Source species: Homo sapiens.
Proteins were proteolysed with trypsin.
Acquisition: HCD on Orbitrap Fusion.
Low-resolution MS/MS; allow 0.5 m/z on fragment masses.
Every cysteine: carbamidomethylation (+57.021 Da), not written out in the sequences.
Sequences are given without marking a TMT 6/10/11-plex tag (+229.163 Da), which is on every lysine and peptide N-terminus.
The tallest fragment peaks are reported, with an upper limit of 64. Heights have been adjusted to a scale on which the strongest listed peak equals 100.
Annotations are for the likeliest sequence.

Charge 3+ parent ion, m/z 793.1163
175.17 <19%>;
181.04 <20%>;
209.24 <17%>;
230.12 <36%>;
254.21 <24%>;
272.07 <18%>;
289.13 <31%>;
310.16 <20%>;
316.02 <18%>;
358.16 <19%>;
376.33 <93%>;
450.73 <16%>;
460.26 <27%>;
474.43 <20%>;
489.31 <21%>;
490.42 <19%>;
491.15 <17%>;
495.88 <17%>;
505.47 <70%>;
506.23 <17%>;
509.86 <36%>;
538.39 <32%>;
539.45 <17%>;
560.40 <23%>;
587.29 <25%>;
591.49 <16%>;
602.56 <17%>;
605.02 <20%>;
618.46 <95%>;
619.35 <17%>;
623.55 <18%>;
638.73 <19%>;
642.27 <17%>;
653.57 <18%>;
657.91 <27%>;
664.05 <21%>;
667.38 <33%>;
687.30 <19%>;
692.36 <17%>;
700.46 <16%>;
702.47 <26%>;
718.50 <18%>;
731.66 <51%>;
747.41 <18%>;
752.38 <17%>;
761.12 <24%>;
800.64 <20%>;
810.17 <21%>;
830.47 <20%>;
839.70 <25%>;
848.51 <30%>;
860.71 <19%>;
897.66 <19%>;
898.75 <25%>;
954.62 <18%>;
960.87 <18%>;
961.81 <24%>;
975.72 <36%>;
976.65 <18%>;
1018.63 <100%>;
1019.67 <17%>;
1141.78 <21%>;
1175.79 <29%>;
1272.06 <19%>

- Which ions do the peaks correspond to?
  376.33 [y1], 505.47 [y2], 618.46 [y3], 731.66 [y4], 860.71 [y5], 975.72 [y6], 1175.79 [y8], 747.41 [b4], 848.51 [b5], 1018.63 [b7], 509.86 [b7++], 830.47 [b5-H2O], 591.49 [a3], 976.65 [y6 13C], 1019.67 [b7 13C]

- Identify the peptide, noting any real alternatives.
  EM[Oxidation]LQTLGLASIDELIEK (99%)